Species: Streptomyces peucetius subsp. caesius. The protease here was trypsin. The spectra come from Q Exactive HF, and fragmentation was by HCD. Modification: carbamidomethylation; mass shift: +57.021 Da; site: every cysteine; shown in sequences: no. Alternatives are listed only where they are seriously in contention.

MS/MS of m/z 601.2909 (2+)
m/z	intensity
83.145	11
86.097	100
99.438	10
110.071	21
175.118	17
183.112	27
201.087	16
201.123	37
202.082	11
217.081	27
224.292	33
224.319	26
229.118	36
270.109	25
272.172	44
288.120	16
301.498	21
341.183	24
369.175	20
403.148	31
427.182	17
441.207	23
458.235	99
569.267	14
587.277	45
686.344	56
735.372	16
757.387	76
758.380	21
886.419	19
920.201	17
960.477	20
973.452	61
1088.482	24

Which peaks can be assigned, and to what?
imm(L/I) 86.097; internal-EA 201.087; a2 201.123; internal-SE 217.081; b2 229.118; internal-SEA-H2O 270.109; internal-SEA 288.120; internal-DSEA 403.148; b4-H2O 427.182; y4-NH3 441.207; y4 458.235; y5-H2O 569.267; y5 587.277; y6 686.344; y7 757.387; y8 886.419; y9 973.452; y10 1088.482

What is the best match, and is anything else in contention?
IDSEAVEPARD - 99%

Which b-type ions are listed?
b2.

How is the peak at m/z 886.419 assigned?
The annotation at m/z 886.419 is y8, which stands for the last 8 residues (EAVEPARD), charge 1+.